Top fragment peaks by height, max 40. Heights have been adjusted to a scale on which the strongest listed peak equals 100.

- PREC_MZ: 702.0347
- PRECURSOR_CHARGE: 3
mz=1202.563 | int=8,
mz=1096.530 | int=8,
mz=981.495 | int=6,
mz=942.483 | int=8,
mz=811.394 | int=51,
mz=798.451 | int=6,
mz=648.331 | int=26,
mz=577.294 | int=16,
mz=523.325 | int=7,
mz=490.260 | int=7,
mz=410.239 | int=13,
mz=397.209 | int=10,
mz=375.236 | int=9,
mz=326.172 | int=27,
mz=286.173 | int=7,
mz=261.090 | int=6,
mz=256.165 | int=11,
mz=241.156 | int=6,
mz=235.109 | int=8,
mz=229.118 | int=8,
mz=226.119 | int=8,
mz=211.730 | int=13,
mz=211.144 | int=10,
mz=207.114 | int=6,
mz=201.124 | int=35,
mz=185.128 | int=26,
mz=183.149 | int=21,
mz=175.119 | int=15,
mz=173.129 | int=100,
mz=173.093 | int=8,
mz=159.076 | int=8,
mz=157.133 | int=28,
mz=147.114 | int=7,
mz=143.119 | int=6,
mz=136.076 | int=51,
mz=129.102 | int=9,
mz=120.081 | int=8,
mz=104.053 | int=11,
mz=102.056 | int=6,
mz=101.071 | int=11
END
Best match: ALATALAGEPIDAVYASDLSR (99%)
Calculated mass: 2103.0848 Da; Mass error: -1.2 ppm; Intensity explained: 83%; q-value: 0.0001; Protein: Histidine phosphatase family protein (pgam2, Q0KEC8); Position in protein: 49-69; Taxon: Cupriavidus necator
Identified fragments:
imm. E	102.056
imm. Y	136.076
a_2	157.133
AS internal	159.076
AT internal	173.093
LS-CO internal	173.129
y_1	175.119
PI-CO internal	183.149
b_2	185.128
LS internal	201.124
YA-CO internal	207.114
PI internal	211.144
ID internal	229.118
YA internal	235.109
b_3	256.165
LAT internal	286.173
PID internal	326.172
y_3	375.236
GEPI internal	397.209
b_5-H2O	410.239
y_4	490.260
b_6-H2O	523.325
y_5	577.294
y_6	648.331
y_7	811.394
y_9	981.495
y_10	1096.530

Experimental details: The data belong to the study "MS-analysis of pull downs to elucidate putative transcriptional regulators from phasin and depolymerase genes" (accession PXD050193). This one is from Cupriavidus necator H16. Recorded for this sample: strain: Re2058/pCB113 (derived from H16); material: promoter pull-down eluate from crude protein extract; medium: mineral salts medium with canola oil and urea; treatment: promoter DNA pull-down. Protein digestion was performed with trypsin. The spectra were recorded on Q Exactive HF. Processing: isotope clusters collapsed and converted to charge 1; other peaks left as measured.